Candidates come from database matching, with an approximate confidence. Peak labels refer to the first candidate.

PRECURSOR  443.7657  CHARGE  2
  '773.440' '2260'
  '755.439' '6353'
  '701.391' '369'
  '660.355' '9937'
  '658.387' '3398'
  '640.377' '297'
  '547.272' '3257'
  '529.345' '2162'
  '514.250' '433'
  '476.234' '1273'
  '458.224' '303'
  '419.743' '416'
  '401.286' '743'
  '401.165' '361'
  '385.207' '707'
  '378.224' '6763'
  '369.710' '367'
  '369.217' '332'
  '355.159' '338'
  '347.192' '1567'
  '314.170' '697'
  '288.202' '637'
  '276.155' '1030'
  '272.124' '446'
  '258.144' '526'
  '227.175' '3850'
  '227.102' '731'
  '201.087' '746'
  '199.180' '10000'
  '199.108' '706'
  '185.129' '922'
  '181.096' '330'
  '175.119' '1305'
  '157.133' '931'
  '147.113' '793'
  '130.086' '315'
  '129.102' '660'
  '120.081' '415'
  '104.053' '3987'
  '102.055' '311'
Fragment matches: 147.113: y1 +K, 276.155: y2 +E, 347.192: y3 +A, 476.234: y4 +E, 547.272: y5 +A, 660.355: y6 +L, 773.440: y7 +L, 227.175: b2 +LL, 129.102: y1-H2O, 130.086: y1-NH3, 258.144: y2-H2O, 458.224: y4-H2O, 199.180: a2, 157.133: int. LA-CO, 185.129: int. LA, 201.087: int. AE, 272.124: int. AEA, 314.170: int. LAE, 385.207: int. LAEA, 401.165: int. AEAE, 102.055: immonium E
Suggested sequence: LLLAEAEK
Confidence: 0.99
Modifications: none | Elemental formula: C40H71N9O13 | Monoisotopic mass: 885.5171 Da | Precursor error: -0.3 ppm | Intensity explained: 58% | Bonds covered: 7 of 7 | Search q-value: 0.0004 | Residues the ladder does not order: none
Likely interfering peptide: MPEQLIR, charge 2, m/z 443.74; its peaks: 175.119: y1, 288.202: y2, 401.286: y3, 529.345: y4, 658.387: y5, 755.439: y6

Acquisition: The sample was sourced from Marchantia polymorpha. Sample details: run type: fraction series; material: thallus with rhizoids; pooled conditions: Tak-1, Tak-2, Mpfer-1, Mpmri-1; extract: strong cation exchange fractionation; fraction: SCX fraction 7. The proteins were cleaved with trypsin. Acquisition details: instrument Q Exactive Plus, fragmentation HCD.